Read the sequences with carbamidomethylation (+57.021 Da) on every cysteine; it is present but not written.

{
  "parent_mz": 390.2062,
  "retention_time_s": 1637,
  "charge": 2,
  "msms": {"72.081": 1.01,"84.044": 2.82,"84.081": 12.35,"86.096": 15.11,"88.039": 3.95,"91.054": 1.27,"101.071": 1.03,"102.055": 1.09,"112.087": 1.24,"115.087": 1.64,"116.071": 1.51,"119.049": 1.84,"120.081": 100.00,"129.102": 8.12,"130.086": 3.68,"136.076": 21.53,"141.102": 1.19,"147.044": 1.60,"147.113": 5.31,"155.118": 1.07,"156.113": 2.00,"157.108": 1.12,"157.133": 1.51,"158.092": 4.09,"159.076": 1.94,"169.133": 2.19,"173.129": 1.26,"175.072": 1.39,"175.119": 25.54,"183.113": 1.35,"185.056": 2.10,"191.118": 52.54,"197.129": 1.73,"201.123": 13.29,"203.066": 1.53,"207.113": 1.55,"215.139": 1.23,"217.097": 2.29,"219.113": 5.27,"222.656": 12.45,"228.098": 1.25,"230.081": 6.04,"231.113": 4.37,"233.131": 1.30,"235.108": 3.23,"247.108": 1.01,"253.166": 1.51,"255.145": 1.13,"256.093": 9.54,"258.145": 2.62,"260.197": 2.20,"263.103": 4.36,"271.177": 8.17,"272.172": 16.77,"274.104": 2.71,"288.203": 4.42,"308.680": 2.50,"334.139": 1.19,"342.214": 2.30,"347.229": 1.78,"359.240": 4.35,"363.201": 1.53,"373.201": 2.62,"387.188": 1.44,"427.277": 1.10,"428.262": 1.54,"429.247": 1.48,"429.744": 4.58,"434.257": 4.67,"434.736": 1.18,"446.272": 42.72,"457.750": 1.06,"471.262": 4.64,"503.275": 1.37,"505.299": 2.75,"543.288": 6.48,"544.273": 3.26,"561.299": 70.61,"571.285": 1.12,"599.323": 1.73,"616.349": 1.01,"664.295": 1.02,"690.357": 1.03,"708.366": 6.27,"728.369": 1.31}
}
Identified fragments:
* 175.12 = y1 +R
* 288.20 = y2 +L
* 359.24 = y3 +A
* 446.27 = y4 +S
* 561.30 = y5 +D
* 708.37 = y6 +F
* 219.11 = b2 +AF
* 334.14 = b3 +D
* 157.11 = y1-H2O
* 158.09 = y1-NH3
* 271.18 = y2-NH3
* 342.21 = y3-NH3
* 428.26 = y4-H2O
* 429.25 = y4-NH3
* 543.29 = y5-H2O
* 544.27 = y5-NH3
* 690.36 = y6-H2O
* 191.12 = a2
* 159.08 = internal SA
* 175.07 = internal DS-CO
* 185.06 = internal DS-H2O
* 203.07 = internal DS
* 235.11 = internal FD-CO
* 256.09 = internal DSA-H2O
* 263.10 = internal FD
* 274.10 = internal DSA
* 387.19 = internal DSAL
* 86.10 = L/I immonium
* 88.04 = D immonium
* 112.09 = R-NH3 immonium
* 120.08 = F immonium
Possible peptides:
1. AFDSALR	high, 99%
Chemical formula: C34H54N10O11
Calculated monoisotopic mass: 778.3974 Da
Error: +0.6 ppm
Backbone bonds with an ion: 6 of 6
Protein match: RNA-binding protein cp31b (KIW84_041942, A0A9D4XD05)
Location: 217-223
Protein's organism: Pisum sativum
Observed mass: 778.398 Da
Residues whose order the peaks leave open: none

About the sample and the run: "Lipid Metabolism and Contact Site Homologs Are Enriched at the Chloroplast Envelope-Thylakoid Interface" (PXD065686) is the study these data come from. Sample source (organism): Lathyrus oleraceus. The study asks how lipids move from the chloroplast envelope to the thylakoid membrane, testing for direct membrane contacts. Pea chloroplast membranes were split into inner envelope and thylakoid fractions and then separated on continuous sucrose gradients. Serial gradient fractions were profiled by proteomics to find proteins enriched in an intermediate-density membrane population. Experimental condition: material: chloroplast membrane fraction; extract: sucrose gradient membrane fraction, in-gel tryptic digest. Protein digestion was performed with trypsin. What were the spectra measured on? Orbitrap Eclipse.